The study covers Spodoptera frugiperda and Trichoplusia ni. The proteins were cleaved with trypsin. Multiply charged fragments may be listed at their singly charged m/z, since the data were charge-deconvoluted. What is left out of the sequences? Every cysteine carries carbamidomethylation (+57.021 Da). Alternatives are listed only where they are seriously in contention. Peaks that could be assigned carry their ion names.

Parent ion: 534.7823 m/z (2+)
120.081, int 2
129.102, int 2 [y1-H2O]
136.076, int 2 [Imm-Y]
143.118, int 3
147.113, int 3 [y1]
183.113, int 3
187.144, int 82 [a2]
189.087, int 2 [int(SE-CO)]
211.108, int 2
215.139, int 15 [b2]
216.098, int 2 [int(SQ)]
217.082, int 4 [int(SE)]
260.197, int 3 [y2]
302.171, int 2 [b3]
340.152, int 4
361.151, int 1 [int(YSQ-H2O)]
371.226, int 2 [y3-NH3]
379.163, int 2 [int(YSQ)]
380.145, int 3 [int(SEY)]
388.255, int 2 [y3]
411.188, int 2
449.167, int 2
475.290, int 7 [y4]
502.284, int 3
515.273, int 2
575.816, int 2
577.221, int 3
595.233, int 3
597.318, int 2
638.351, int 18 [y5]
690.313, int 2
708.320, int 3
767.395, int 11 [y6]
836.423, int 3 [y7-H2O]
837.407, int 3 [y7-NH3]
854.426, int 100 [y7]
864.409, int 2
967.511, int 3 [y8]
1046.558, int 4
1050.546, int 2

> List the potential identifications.
  TLSEYSQLK (confident)

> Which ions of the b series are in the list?
b2 and b3.

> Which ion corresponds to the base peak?
The peak at m/z 854.426 comes from y7, that is, the last 7 residues (SEYSQLK), charge 1+.